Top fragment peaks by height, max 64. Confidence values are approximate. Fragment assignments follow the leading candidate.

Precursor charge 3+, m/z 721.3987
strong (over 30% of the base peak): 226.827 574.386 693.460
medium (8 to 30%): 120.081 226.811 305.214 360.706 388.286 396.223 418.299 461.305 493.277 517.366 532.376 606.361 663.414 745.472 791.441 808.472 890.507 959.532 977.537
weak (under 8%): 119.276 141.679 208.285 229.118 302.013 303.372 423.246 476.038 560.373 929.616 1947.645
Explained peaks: 791.44 b5, 396.22 y4-NH3++, 493.28 b2, 606.36 b3, 959.53 b7-H2O, 305.21 whole tag, 663.41 internal-MVK[TMTpro], 808.47 y4, 120.08 imm F, 977.54 b7, 890.51 b6
Proposed peptide: [TMTpro]-GMINAVSFMVK[TMTpro]VEE, 90%
Chemical formula: C84[13C]14H162N18[15N]4O27S2 | Explained intensity: 32% | Cleavages seen: 6 of 13 | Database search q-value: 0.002 | Precursor neutral mass: 2161.174 Da | Order not shown by the fragments: G1-M2, N4-A5, F8-V10, K11-E14

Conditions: Proteins were digested with trypsin. Data were collected on Orbitrap Fusion Lumos.